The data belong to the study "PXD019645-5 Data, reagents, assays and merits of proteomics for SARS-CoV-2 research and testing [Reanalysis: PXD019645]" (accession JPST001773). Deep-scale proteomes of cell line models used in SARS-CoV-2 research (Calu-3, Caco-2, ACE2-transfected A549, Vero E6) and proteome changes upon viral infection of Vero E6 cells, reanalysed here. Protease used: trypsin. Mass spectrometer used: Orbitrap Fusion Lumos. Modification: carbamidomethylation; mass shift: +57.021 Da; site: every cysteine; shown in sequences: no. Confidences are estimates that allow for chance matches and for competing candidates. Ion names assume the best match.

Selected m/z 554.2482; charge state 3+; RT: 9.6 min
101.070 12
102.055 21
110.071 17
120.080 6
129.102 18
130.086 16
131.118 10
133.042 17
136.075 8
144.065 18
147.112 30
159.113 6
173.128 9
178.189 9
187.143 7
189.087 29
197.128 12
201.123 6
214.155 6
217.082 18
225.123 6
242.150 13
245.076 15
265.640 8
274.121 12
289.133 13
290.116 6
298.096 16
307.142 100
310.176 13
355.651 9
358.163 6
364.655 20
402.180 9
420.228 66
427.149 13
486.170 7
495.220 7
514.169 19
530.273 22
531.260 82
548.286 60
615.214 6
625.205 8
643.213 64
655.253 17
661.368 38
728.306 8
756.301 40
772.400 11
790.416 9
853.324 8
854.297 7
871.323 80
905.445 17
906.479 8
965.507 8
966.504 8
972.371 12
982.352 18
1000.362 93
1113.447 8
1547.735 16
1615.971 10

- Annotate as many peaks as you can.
  y1 = 147.112 | y2 = 307.142 | y3 = 420.228 | y4 = 548.286 | y5 = 661.368 | y6 = 790.416 | y7 = 905.445 | b2 = 217.082 | b4 = 514.169 | b5 = 643.213 | b6 = 756.301 | b7 = 871.323 | b8 = 1000.362 | b9 = 1113.447 | y1-H2O = 129.102 | y1-NH3 = 130.086 | y2-H2O = 289.133 | y2-NH3 = 290.116 | y4-H2O = 530.273 | y4-NH3 = 531.260 | y6-H2O = 772.400 | b5-H2O = 625.205 | b7-H2O = 853.324 | b8-H2O = 982.352 | a2 = 189.087 | a5 = 615.214 | a6 = 728.306 | a8 = 972.371 | internal-LQ-CO = 214.155 | internal-LQ = 242.150 | internal-DE = 245.076 | internal-LC = 274.121 | internal-CH = 298.096 | internal-ELD = 358.163 | internal-QLC = 402.180 | internal-HELD = 495.220 | immonium Q = 101.070 | immonium E = 102.055 | immonium H = 110.071 | immonium C(cam) = 133.042

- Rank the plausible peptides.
  DTCHELDELQLCK, probability 99%

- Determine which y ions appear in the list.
  y1, y2, y3, y4, y5, y6 and y7.

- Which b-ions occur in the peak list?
  b2, b4, b5, b6, b7, b8 and b9.

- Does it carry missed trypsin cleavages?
  No, none.

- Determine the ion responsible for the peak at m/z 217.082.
  Ion: b2. m/z: 217.082. Corresponds to the first 2 residues (DT), charge 1+.